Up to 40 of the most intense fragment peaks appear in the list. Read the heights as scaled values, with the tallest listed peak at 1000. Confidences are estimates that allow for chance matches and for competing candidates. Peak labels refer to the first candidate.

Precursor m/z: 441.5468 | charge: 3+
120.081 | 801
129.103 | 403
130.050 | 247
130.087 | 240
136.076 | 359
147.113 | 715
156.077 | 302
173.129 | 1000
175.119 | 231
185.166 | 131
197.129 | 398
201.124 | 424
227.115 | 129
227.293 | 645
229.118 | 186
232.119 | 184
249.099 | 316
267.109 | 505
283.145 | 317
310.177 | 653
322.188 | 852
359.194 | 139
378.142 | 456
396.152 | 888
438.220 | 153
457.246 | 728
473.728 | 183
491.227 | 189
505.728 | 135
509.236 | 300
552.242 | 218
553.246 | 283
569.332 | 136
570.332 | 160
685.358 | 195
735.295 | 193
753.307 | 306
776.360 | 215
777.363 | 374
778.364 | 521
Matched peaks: {"y1": 147.113, "y2": 310.177, "y3": 457.246, "y4": 570.332, "y5": 685.358, "b2": 267.109, "b3": 396.152, "b4": 509.236, "b6": 753.307, "y1-H2O": 129.103, "y1-NH3": 130.087, "b2-H2O": 249.099, "b3-H2O": 378.142, "b4-H2O": 491.227, "b6-H2O": 735.295, "internal-DI-CO": 201.124, "internal-DI": 229.118, "imm. F": 120.081, "imm. Y": 136.076}
Proposed sequence: EHEIEDIFYK (prob. 0.99)
Modifications: none; Elemental formula: C61H87N13O20; Theoretical neutral mass: 1321.6190 Da; Precursor error: -0.3 ppm; Share of listed intensity explained: 54%; Backbone bonds with an ion: 8 of 9; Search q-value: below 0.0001; Residues whose order the peaks leave open: E1-H2

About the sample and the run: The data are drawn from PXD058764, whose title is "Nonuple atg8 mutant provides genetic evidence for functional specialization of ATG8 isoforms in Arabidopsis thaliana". Species: Arabidopsis thaliana. Sample conditions: strain: Col-0; material: seedlings, 7-day-old; extract: streptavidin pull-down of biotinylated proteins, on-bead trypsin digest. For digestion, trypsin was used. The measurements used Orbitrap Exploris 480 as the mass spectrometer and HCD for fragmentation.